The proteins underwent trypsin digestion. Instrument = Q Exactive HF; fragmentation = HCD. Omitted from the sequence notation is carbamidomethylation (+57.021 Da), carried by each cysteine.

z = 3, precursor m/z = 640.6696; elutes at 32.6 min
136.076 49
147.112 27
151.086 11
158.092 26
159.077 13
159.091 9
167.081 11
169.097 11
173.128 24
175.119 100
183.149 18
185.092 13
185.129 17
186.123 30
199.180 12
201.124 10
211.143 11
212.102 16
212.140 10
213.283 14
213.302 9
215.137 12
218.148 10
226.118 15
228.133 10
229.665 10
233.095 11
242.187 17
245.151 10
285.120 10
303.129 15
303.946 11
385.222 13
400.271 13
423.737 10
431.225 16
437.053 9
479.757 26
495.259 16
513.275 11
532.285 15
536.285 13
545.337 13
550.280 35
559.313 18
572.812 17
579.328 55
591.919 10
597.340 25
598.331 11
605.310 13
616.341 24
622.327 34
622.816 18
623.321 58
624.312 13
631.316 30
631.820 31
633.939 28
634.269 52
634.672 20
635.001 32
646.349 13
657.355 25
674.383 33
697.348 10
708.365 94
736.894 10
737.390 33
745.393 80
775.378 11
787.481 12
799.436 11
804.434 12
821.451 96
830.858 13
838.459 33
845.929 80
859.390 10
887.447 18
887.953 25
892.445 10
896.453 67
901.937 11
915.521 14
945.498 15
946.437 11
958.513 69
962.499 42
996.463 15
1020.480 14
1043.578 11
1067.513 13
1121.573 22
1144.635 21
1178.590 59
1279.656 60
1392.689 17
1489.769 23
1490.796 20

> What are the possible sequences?
KTGGSPITGYHIEFKER (prob. 0.99)

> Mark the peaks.
175.119 (y1+), 579.328 (y4+), 708.365 (y5+), 821.451 (y6+), 958.513 (y7+), 479.757 (y7++), 1121.573 (y8+), 1178.590 (y9+), 1279.656 (y10+), 1489.769 (y12+), 745.393 (y12++), 845.929 (y15++), 896.453 (y16++), 431.225 (b5+), 799.436 (b9+), 962.499 (b10+), 550.280 (b11++), 158.092 (y1-NH3+), 804.434 (y6-NH3+), 631.316 (y10-H2O++), 631.820 (y10-NH3++), 887.447 (y16-H2O++), 887.953 (y16-NH3++), 212.140 (b2-H2O+), 634.672 (precursor-H2O+++), 635.001 (precursor-NH3+++), 159.077 (int(TG)), 167.081 (int(SP-H2O)), 183.149 (int(PI-CO)), 185.092 (int(SP)), 211.143 (int(PI)), 215.137 (int(IT)), 303.129 (int(TGGS)), 136.076 (Y immonium)

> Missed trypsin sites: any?
Total missed: 2 (after K1 and K15).

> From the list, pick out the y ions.
y1, y4, y5, y6, y7, y8, y9, y10, y12, y15 and y16.

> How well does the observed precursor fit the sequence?
From the calculated m/z, 640.6706, an error of -1.6 ppm follows.

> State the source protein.
Titin (Ttn, A2ASS6), residues 21990 to 22006.